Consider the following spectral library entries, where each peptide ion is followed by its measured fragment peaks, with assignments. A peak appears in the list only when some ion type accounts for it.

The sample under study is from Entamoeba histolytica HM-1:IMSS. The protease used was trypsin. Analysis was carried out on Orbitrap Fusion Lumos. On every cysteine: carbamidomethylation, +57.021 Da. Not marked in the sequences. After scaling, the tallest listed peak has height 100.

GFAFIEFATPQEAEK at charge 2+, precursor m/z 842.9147
177.102 -> I=26 a2
191.118 -> I=11 internal-FA-CO
205.097 -> I=49 b2
219.113 -> I=11 internal-FA
226.119 -> I=10 internal-PQ
233.165 -> I=16 internal-FI-CO
243.134 -> I=5 internal-IE
261.160 -> I=7 internal-FI
276.134 -> I=90 b3
332.197 -> I=4 internal-AFI
347.193 -> I=8 y3
355.161 -> I=15 internal-PQE
390.201 -> I=7 internal-FIE
395.208 -> I=22 a4
423.203 -> I=25 b4
426.198 -> I=12 internal-PQEA
476.236 -> I=10 y4
508.292 -> I=7 a5
536.287 -> I=5 b5
555.241 -> I=12 internal-PQEAE
665.328 -> I=5 b6
683.336 -> I=6 y6-H2O
701.346 -> I=100 y6
802.393 -> I=36 y7
855.421 -> I=5 y8-H2O
873.430 -> I=35 y8
1020.498 -> I=41 y9
1131.531 -> I=13 y10-H2O
1149.542 -> I=53 y10
1262.626 -> I=24 y11
Posterior probability: 0.99

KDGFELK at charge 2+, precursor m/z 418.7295
120.081 -> I=20 immonium F
129.102 -> I=100 y1-H2O
130.086 -> I=33 y1-NH3
147.113 -> I=60 y1
242.187 -> I=12 y2-H2O
260.197 -> I=39 y2
410.216 -> I=24 precursor-NH3++
593.327 -> I=20 y5
708.355 -> I=54 y6
Posterior probability: 0.99

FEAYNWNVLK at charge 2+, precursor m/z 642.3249
136.076 -> I=31 immonium Y
147.113 -> I=20 y1
159.092 -> I=3 immonium W
207.113 -> I=8 internal-AY-CO
235.107 -> I=4 internal-AY
249.123 -> I=100 a2
260.197 -> I=10 y2
273.135 -> I=3 internal-NW-CO
277.118 -> I=69 b2
301.130 -> I=15 internal-NW
348.155 -> I=16 b3
349.151 -> I=8 internal-AYN
359.266 -> I=6 y3
400.198 -> I=6 internal-WNV
415.171 -> I=7 internal-NWN
473.308 -> I=12 y4
514.238 -> I=7 internal-NWNV
659.387 -> I=18 y5
756.405 -> I=4 y6-NH3
773.430 -> I=27 y6
936.492 -> I=27 y7
1007.529 -> I=56 y8
1136.571 -> I=12 y9
Posterior probability: 0.99

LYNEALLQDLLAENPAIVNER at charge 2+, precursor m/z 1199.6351
175.119 -> I=17 y1
244.093 -> I=23 internal-NE
249.160 -> I=10 a2
278.113 -> I=9 internal-YN
315.130 -> I=32 internal-NEA
391.197 -> I=11 b3
407.156 -> I=9 internal-YNE
418.204 -> I=32 y3
428.214 -> I=23 internal-NEAL
478.193 -> I=13 internal-YNEA
517.273 -> I=53 y4
520.240 -> I=12 b4
574.250 -> I=16 b5-NH3
591.277 -> I=27 b5
630.356 -> I=16 y5
676.366 -> I=10 a6
687.333 -> I=17 b6-NH3
704.360 -> I=30 b6
798.446 -> I=71 y7
800.419 -> I=11 b7-NH3
817.444 -> I=13 b7
912.489 -> I=56 y8
1041.531 -> I=50 y9
1060.529 -> I=12 b9
1112.568 -> I=100 y10
1173.612 -> I=9 b10
1225.652 -> I=61 y11
1338.736 -> I=40 y12
1453.763 -> I=65 y13
1564.802 -> I=21 y14-NH3
1581.822 -> I=73 y14
1694.906 -> I=66 y15
1807.990 -> I=28 y16
1879.026 -> I=11 y17
Posterior probability: 0.99

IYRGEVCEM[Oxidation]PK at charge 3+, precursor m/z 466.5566
147.113 -> I=68 y1
226.155 -> I=22 y2-H2O
244.166 -> I=84 y2
249.160 -> I=17 a2
327.203 -> I=22 y3-CH4SO
359.696 -> I=17 b6++
391.202 -> I=17 y3
506.236 -> I=20 internal-YRGE
520.247 -> I=22 y4
591.326 -> I=28 a5
610.790 -> I=100 y10-CH4SO++
616.275 -> I=34 y5-CH4SO
619.319 -> I=79 b5
633.784 -> I=19 y10-H2O++
642.789 -> I=93 y10++
680.275 -> I=38 y5
Posterior probability: 0.99